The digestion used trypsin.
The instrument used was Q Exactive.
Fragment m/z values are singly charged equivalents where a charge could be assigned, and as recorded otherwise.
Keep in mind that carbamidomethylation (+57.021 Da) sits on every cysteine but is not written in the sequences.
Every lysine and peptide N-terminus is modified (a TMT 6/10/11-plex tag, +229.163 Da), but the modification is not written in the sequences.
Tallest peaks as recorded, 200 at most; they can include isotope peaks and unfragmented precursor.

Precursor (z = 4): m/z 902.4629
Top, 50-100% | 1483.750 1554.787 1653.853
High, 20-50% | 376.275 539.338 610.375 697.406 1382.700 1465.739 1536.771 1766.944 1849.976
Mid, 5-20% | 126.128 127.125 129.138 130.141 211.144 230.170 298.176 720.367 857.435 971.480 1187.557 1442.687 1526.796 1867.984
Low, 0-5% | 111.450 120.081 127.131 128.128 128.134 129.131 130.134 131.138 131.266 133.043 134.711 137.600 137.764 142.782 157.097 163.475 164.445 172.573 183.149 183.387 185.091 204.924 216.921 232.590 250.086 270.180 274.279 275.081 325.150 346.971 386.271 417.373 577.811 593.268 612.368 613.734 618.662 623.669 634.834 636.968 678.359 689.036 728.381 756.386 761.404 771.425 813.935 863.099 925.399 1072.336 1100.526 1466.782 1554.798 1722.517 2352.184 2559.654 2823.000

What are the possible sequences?
RPEFFTFGGNTAVLTPLSPSASENCSAYK
Chance of being right: 99%

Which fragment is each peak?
{"120.081": "imm(F)", "126.128": "tag reporter", "127.125": "tag reporter", "127.131": "tag reporter", "128.128": "tag reporter", "128.134": "tag reporter", "129.131": "tag reporter", "129.138": "tag reporter", "130.134": "tag reporter", "130.141": "tag reporter", "131.138": "tag reporter", "133.043": "imm(C(cam))", "157.097": "int. SP-28", "183.149": "int. PL-28", "185.091": "int. SP", "211.144": "int. PL", "230.170": "cleaved tag", "275.081": "int. NC", "298.176": "b3-17(2+)", "376.275": "y1", "386.271": "b1", "539.338": "y2", "577.811": "b7(2+)", "610.375": "y3", "612.368": "b3", "634.834": "b9(2+)", "697.406": "y4", "857.435": "y5", "971.480": "y6", "1100.526": "y7", "1187.557": "y8", "1382.700": "b10", "1442.687": "y11", "1465.739": "b11-18", "1483.750": "b11", "1526.796": "a12", "1536.771": "b12-18", "1554.787": "b12", "1653.853": "b13", "1766.944": "b14", "1849.976": "b15-18", "1867.984": "b15"}